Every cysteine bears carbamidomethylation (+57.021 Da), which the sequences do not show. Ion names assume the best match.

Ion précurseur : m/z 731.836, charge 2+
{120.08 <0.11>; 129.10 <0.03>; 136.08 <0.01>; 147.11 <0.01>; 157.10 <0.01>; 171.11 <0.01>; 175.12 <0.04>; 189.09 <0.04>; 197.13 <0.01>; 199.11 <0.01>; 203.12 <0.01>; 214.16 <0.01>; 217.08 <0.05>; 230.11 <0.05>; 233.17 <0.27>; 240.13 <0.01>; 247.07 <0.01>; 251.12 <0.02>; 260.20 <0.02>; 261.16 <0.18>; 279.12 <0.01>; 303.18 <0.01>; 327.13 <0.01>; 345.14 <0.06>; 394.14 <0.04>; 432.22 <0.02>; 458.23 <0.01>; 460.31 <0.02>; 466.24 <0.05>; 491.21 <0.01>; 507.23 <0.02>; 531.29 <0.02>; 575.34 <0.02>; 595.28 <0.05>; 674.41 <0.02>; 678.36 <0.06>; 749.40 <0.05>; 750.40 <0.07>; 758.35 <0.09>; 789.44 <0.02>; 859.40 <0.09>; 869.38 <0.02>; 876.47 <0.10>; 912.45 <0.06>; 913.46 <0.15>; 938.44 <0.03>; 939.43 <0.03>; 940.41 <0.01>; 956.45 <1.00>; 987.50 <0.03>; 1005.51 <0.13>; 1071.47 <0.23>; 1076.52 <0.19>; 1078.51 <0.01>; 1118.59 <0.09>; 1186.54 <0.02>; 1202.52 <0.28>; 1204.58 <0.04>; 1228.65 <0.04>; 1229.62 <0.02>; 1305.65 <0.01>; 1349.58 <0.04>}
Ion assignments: [(175.12, "y1"), (303.18, "y2"), (466.24, "y3"), (595.28, "y4"), (758.35, "y5"), (859.40, "y6"), (956.45, "y7"), (1071.47, "y8"), (1202.52, "y9"), (1349.58, "y10"), (261.16, "b2"), (507.23, "b4"), (938.44, "y7-18"), (939.43, "y7-17"), (233.17, "a2"), (171.11, "int PT-28"), (199.11, "int PT"), (247.07, "int MD"), (251.12, "int FM-28"), (279.12, "int FM"), (394.14, "int FMD"), (491.21, "int PTYE"), (120.08, "F immonium"), (136.08, "Y immonium")]
Match: LFMDPTYEYQR [near certain, 99%]
Modified residues: none; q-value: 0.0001; Order taken from the database: none

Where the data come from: The study covers Spodoptera frugiperda and Trichoplusia ni. Recorded for this sample: strain: High Five; material: cells; extract: tryptic peptides, high pH reversed-phase prefractionated; method: MaxQuant Andromeda peak list, HCD FTMS. Enzyme: trypsin. These are deconvoluted peaks, so an ion of higher charge, the precursor included, can appear at its 1+ m/z.